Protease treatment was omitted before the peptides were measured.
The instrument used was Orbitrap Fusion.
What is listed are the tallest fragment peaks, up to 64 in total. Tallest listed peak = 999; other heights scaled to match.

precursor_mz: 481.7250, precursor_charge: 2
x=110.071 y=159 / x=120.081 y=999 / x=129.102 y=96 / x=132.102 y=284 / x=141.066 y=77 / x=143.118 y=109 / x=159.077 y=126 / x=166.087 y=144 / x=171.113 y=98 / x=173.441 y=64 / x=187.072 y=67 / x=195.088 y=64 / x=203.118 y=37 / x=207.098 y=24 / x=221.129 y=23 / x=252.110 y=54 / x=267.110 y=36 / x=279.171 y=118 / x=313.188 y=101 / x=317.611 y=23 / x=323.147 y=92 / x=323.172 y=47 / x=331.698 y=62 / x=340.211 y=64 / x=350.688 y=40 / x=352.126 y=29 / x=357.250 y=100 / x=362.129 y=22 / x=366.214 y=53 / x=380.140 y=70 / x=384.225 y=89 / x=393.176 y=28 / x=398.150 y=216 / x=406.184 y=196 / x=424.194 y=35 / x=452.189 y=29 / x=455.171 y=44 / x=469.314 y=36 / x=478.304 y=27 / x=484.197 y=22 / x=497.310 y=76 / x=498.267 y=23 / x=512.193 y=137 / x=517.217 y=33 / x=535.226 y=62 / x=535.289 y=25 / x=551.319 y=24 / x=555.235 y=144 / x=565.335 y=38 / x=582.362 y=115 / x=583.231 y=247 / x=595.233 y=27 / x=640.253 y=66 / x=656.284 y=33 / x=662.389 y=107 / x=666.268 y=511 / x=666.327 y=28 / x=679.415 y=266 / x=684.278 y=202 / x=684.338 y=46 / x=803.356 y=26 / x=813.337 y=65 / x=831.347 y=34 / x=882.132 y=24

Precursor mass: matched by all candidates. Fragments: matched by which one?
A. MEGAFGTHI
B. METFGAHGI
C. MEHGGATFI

The answer is C. Matched b and y ions stand at 3 for A, 2 for B and 8 for C.

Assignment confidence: 99%
Marked peaks:
| m/z | ion |
|---|---|
| 110.07 | imm(H) |
| 120.08 | imm(F) |
| 132.10 | y1 |
| 195.09 | HG internal |
| 252.11 | HGG internal |
| 267.11 | EH internal |
| 279.17 | y2 |
| 323.15 | HGGA internal |
| 380.14 | b3-18 |
| 398.15 | b3 |
| 455.17 | b4 |
| 484.20 | a5 |
| 512.19 | b5 |
| 555.24 | a6 |
| 583.23 | b6 |
| 656.28 | a7 |
| 666.27 | b7-18 |
| 684.28 | b7 |
| 803.36 | a8 |
| 813.34 | b8-18 |
| 831.35 | b8 |